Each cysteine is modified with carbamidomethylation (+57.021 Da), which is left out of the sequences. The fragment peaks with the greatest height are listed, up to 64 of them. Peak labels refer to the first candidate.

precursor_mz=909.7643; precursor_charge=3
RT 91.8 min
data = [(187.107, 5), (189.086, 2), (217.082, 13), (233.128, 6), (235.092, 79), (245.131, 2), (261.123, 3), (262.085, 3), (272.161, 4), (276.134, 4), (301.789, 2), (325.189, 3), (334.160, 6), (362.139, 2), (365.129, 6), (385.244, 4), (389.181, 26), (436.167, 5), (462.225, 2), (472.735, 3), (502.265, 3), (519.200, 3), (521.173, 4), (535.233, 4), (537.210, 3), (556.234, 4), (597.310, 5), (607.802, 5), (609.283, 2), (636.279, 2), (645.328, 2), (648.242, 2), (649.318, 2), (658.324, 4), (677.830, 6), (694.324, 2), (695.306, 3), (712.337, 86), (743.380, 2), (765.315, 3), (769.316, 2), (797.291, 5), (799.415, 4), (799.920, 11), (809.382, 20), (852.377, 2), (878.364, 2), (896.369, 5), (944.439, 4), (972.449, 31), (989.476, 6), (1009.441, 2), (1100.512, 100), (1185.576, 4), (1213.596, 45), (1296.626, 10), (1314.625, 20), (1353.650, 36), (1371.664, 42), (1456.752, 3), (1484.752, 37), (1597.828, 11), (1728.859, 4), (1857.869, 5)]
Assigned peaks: {"y2 +SE": 235.092, "y3 +V": 334.160, "y5 +GA": 462.225, "y6 +F": 609.283, "y7 +C": 769.316, "b6": 597.310, "b7 +D": 712.337, "b8 +P": 809.382, "b9 +Y": 972.449, "b10 +Q": 1100.512, "b11 +I": 1213.596, "b12 +T": 1314.625, "b13 +G": 1371.664, "b14 +I": 1484.752, "b15 +I": 1597.828, "b15++": 799.415, "b16 +M": 1728.859, "y2-H2O": 217.082, "b7-H2O": 694.324, "b7-NH3": 695.306, "b12-H2O": 1296.626, "b12-NH3++": 649.318, "b13-H2O": 1353.650, "b13-NH3++": 677.830, "a14": 1456.752, "int(VS)": 187.107, "int(PY-CO)": 233.128, "int(IM)": 245.131, "int(PY)": 261.123, "int(TC)": 262.085, "int(ITG)": 272.161, "int(FGA)": 276.134, "int(MET)": 362.139, "int(CFG)": 365.129, "int(ITGI)": 385.244, "int(PYQ)": 389.181, "int(CFGA)": 436.167, "int(PYQI)": 502.265, "int(PASNAD)": 556.234}
Likeliest peptide: RPASNADPYQITGIIMETCFGAVSE
Estimated confidence: almost certain
Modifications: only the fixed ones; Precursor error: +1.1 ppm; Matched intensity: 88%; From protein: Glutamine synthetase (SMACR_06609, A0A8S8ZPY6); Protein's organism: Sordaria macrospora

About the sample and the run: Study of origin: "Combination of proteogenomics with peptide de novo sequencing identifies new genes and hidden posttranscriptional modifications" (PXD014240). The specimen is from Sordaria macrospora. Enzyme: trypsin.